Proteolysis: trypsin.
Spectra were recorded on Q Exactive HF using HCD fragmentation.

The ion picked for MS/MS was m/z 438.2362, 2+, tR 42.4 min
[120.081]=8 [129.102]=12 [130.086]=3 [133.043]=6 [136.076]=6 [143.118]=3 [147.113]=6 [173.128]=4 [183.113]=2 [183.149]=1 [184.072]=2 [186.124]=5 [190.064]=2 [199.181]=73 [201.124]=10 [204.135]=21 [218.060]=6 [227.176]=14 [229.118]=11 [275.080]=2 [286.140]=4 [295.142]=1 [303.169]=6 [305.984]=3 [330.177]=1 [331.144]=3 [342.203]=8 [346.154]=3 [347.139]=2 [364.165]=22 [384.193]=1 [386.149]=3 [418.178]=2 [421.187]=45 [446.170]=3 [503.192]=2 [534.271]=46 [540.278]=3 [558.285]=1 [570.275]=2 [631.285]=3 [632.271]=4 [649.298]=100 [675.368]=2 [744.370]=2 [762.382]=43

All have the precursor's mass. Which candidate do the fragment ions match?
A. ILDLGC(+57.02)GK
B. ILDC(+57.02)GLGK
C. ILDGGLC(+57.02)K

Answer: A (ILDLGC(+57.02)GK).

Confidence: 0.99
Peak annotations:
| m/z | ion |
|---|---|
| 129.102 | y1-H2O |
| 130.086 | y1-NH3 |
| 133.043 | imm C(cam) |
| 147.113 | y1 |
| 186.124 | y2-H2O |
| 190.064 | internal GC(+57.02)-CO |
| 199.181 | a2 |
| 201.124 | internal LD-CO |
| 204.135 | y2 |
| 218.060 | internal GC(+57.02) |
| 227.176 | b2 |
| 229.118 | internal LD |
| 275.080 | internal GC(+57.02)G |
| 286.140 | internal DLG |
| 331.144 | internal LGC(+57.02) |
| 342.203 | b3 |
| 346.154 | y3-H2O |
| 347.139 | y3-NH3 |
| 364.165 | y3 |
| 421.187 | y4 |
| 446.170 | internal DLGC(+57.02) |
| 534.271 | y5 |
| 631.285 | y6-H2O |
| 632.271 | y6-NH3 |
| 649.298 | y6 |
| 744.370 | y7-H2O |
| 762.382 | y7 |